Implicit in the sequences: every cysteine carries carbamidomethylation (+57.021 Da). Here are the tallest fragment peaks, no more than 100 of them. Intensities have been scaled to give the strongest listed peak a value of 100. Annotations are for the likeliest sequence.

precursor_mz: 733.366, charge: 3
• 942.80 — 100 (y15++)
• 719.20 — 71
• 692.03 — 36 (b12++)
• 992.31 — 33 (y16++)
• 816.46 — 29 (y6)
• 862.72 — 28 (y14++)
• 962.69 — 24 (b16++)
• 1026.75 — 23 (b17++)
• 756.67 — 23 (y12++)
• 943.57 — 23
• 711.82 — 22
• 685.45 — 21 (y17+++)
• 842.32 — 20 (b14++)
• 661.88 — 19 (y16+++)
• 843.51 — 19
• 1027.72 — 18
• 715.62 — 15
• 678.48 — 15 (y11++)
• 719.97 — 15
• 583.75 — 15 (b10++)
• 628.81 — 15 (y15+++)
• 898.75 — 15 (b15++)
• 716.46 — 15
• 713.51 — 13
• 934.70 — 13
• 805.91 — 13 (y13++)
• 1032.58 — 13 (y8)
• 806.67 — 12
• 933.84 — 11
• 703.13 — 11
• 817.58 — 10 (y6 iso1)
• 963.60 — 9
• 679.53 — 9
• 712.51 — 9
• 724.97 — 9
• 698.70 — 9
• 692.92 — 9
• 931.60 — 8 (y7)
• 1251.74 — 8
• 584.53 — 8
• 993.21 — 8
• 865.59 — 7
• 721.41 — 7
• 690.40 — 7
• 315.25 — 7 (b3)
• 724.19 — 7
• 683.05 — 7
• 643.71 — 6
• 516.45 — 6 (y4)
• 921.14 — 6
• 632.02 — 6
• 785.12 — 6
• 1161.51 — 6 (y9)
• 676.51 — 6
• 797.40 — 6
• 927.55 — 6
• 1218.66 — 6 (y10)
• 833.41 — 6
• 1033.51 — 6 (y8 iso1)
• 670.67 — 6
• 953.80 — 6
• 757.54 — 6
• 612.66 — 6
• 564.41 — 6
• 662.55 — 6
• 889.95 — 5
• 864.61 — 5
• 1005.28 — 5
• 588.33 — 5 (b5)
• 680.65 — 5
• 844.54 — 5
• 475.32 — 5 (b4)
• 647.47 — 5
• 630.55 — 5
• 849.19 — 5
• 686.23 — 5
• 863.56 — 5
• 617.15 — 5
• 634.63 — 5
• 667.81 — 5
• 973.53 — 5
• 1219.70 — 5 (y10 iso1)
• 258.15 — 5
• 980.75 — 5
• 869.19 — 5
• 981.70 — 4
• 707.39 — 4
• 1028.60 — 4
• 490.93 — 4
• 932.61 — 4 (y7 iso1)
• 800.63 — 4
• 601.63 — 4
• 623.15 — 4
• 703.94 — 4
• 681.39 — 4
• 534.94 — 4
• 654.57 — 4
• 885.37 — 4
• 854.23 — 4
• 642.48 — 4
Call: [+43.0058]-TAVCLVRHGETDWNLQQK
Conf.: 90%
Chemical formula: C93H148N30O30S | Intensity explained: 46% | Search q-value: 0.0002 | Source protein: Uncharacterized phosphatase PhoE (phoE, O07617) | Taxon: Bacillus subtilis | Neutral mass: 2197.076 Da | Residues whose order the peaks leave open: W13-N14

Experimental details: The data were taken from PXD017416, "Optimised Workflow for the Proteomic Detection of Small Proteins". The sample under study is from Bacillus subtilis subsp. subtilis str. 168. Recorded for this sample: strain: 168 trp+; material: cells; extract: Lys-C digest; method: LTQ Orbitrap Elite, CID. Fragmentation: CID. Fragments were measured at unit resolution, so match them within 0.5 m/z.